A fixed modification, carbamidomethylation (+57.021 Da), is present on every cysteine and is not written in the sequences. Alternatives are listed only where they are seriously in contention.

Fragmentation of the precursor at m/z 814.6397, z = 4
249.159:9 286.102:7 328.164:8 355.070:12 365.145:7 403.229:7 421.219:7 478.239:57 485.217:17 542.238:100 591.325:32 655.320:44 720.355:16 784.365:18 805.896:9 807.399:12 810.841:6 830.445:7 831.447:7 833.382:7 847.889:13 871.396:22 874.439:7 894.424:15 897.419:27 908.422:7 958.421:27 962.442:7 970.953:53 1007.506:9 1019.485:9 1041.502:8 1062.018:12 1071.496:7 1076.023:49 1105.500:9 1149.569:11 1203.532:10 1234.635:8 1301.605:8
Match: IYKDQMEYMLQNHVFPLFSSELGYM(ox)R (high, 99%)
Intensity explained: 81%
Species: Homo sapiens
Stretches of unproven order: I1-E7, M9-H13, Y24-R26
Ions assigned: 249.16 (a2), 328.16 (y5++), 421.22 (y3-CH4SO), 478.24 (y4-CH4SO), 485.22 (y3), 542.24 (y4), 591.33 (y5-CH4SO), 655.32 (y5), 784.37 (y6), 807.40 (y7-CH4SO), 847.89 (b13++), 871.40 (y7), 894.42 (y8-CH4SO), 897.42 (b14++), 908.42 (b7), 958.42 (y8), 962.44 (b15-NH3++), 970.95 (b15++), 1019.49 (b16++), 1041.50 (y9-CH4SO), 1071.50 (b8), 1076.02 (b17++), 1105.50 (y9), 1149.57 (b18++)

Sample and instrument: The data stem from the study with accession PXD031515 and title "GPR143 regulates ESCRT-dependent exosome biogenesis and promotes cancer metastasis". Organism: Homo sapiens. Spectrometer: Q Exactive.